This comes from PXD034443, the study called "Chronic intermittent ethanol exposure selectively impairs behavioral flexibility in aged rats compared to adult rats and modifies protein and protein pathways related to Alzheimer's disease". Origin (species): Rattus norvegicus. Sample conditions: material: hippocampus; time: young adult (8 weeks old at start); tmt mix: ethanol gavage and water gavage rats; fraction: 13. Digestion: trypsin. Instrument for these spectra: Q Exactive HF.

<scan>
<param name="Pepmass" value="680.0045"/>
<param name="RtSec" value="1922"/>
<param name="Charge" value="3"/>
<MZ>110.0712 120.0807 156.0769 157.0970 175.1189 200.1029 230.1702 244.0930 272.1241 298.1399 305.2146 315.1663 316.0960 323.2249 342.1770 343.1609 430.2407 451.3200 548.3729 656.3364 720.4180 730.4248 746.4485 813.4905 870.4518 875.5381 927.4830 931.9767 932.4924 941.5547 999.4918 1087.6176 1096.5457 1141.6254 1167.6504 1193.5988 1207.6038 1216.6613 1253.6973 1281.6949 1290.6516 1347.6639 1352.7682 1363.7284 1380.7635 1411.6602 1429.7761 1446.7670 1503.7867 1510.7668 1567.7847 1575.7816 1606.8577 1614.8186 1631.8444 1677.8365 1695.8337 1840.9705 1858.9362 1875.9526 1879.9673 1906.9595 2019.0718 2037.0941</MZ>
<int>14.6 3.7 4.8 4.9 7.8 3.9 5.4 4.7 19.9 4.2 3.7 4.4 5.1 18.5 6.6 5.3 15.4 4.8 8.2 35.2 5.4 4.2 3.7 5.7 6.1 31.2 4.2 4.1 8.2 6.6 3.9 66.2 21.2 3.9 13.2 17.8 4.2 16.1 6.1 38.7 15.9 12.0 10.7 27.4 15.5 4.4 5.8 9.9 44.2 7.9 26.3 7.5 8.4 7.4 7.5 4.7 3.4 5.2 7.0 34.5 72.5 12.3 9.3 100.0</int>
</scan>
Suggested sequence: VGDAQGM(ox)FEPDGGGRPK(tmtpro) (99%)
Chemical formula: C80[13C]7H137N23[15N]2O29S; Intensity explained: 33%; Cleavages seen: 11 of 16; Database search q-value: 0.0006; Neutral mass: 2036.992 Da; Order taken from the database: V1-G2, P10-D11, G12-R15
Fragment assignments:
| m/z | ion |
|---|---|
| 451.32 | y1 |
| 548.37 | y2 |
| 875.54 | y6 |
| 1087.62 | y8 |
| 1216.66 | y9 |
| 1363.73 | y10 |
| 1510.77 | y11 |
| 1567.78 | y12 |
| 1695.83 | y13 |
| 157.10 | b2 |
| 272.12 | b3 |
| 343.16 | b4 |
| 1446.77 | y11-CH4SO |
| 1503.79 | y12-CH4SO |
| 1631.84 | y13-CH4SO |
| 1677.84 | y13-H2O |
| 315.17 | a4 |
| 244.09 | int GDA |
| 120.08 | imm. F |
| 305.21 | cleaved tag |